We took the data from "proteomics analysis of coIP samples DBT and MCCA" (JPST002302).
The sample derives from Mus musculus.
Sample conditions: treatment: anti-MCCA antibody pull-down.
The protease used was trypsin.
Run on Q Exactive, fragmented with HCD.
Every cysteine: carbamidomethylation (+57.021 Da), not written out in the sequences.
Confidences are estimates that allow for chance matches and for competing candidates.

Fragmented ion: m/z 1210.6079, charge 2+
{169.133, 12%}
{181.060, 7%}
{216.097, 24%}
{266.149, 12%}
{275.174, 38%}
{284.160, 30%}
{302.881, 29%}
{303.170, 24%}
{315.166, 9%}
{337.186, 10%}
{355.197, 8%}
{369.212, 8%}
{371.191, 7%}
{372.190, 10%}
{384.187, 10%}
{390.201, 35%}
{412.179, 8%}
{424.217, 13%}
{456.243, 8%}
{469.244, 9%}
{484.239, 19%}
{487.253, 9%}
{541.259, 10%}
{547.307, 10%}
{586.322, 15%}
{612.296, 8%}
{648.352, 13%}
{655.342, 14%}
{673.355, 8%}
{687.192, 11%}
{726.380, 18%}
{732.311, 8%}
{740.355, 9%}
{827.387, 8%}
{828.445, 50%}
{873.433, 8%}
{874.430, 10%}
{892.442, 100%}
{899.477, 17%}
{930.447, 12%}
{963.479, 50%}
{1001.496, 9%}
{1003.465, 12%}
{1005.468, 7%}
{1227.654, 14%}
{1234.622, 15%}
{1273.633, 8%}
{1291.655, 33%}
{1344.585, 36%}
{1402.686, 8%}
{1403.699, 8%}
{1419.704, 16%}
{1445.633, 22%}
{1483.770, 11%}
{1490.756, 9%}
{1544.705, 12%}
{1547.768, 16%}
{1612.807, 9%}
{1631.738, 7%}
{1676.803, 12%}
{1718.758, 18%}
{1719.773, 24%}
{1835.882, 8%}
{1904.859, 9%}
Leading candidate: [Delta:H(2)C(2)]-YLSPVSAEGAQGGTIAPM[Oxidation]TGTIEK
Match confidence: good, 85%
Runners-up: -
Modified residues: an acetaldehyde adduct on the N-terminus and oxidation on M18; Mass error: +3.0 ppm; Intensity explained: 70%; Backbone bonds with an ion: 15 of 23; Protein's organism: Mus musculus; Order not fixed by the main ion series: Y1-L2, G13-I15, P17-M18, G20-K24
Marked peaks: y5 (547.307); y6 +T (648.352); y8 +PM[Oxidation] (892.442); y9 +A (963.479); y12 +GTI (1234.622); y13 +G (1291.655); y14 +Q (1419.704); y15 +A (1490.756); y16 +G (1547.768); y17 +E (1676.803); y18^2+ +A (874.430); b2 +[Delta:H(2)C(2)]-YL (303.170); b3 +S (390.201); b4 +P (487.253); b5 +V (586.322); b6 +S (673.355); b8 +AE (873.433); b9 +G (930.447); b10 +A (1001.496); y8-CH4SO (828.445); y9-CH4SO (899.477); y13-CH4SO (1227.654); y13-H2O (1273.633); y14-NH3 (1402.686); y16-CH4SO (1483.770); y17-CH4SO (1612.807); b3-H2O (372.190); b4-H2O (469.244); b6-H2O (655.342); b7-H2O (726.380); a2 (275.174); internal GGT (216.097); internal SPV-H2O (266.149); internal SPV (284.160); internal PVSA (355.197); internal SPVS (371.191); internal PVSAE (484.239); internal PVSAEG (541.259); y14-NH3 M+1 (1403.699)